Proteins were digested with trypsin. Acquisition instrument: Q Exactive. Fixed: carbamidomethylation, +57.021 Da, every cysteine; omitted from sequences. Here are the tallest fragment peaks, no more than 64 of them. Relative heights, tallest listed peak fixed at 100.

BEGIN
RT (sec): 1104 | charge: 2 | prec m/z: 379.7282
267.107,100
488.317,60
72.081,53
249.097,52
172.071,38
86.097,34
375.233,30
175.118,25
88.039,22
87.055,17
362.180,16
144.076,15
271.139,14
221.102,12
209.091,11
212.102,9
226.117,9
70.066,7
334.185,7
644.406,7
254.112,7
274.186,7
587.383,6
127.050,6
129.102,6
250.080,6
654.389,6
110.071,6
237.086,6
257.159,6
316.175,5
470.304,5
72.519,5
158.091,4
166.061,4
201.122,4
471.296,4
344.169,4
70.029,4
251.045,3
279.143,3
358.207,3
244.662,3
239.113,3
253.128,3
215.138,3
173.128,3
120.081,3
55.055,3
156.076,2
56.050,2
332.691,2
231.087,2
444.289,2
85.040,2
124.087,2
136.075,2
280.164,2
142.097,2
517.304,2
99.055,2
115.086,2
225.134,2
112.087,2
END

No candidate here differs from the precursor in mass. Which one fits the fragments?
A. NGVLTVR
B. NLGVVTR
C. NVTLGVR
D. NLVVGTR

(A)
b and y ions that find a matching peak: 9 for A, 3 for B, 4 for C and 2 for D.

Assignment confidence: 99%
Annotation:
ion	m/z
y1	175.118
y2	274.186
y3	375.233
y4	488.317
y4^2	244.662
y5	587.383
y6	644.406
b2	172.071
b3	271.139
y1-NH3	158.091
y2-NH3	257.159
y3-NH3	358.207
y4-H2O	470.304
b3-H2O	253.128
b3-NH3	254.112
a1	87.055
a2	144.076
internal TV-CO	173.128
internal TV	201.122
internal LT	215.138
imm(V)	72.081
imm(L/I)	86.097
imm(R-NH3)	112.087